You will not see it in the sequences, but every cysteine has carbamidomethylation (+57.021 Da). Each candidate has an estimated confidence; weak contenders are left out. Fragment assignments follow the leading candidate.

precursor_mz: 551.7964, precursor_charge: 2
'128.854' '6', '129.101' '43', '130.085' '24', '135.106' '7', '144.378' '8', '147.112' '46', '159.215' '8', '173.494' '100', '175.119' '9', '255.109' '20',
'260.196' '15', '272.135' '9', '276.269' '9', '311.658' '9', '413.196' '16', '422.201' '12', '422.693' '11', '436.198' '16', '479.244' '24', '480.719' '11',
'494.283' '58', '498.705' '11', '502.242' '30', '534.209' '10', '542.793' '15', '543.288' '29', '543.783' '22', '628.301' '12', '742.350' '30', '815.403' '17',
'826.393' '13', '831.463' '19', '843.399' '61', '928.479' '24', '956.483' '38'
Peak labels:
y1-H2O	129.101
y1-NH3	130.085
y1	147.112
b2-NH3	255.109
y2	260.196
b2	272.135
b8-H2O^2+	413.196
b8^2+	422.201
y9^2+	494.283
precursor-H2O^2+	542.793
precursor-NH3^2+	543.288
b6	628.301
b7	742.350
a8	815.403
y8	831.463
b8	843.399
a9	928.479
b9	956.483
Likeliest peptide: DRPTTGNTLK
Estimated probability: 99%
Runners-up: none
Mods: none
Molecular formula: C45H79N15O17
Monoisotopic mass: 1101.5778 Da
Backbone bonds with an ion: 6 of 9
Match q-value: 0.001
Protein: Calcium uptake protein 1, mitochondrial (Micu1, Q8VCX5)
Position in protein: 264-273
Residues whose order the peaks leave open: P3-G6

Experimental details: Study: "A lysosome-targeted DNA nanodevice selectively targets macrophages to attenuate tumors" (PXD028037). Taxonomy: Mus musculus. The peptides come from proteins digested with trypsin. Precursors were fragmented using HCD; instrument: Orbitrap Fusion Lumos.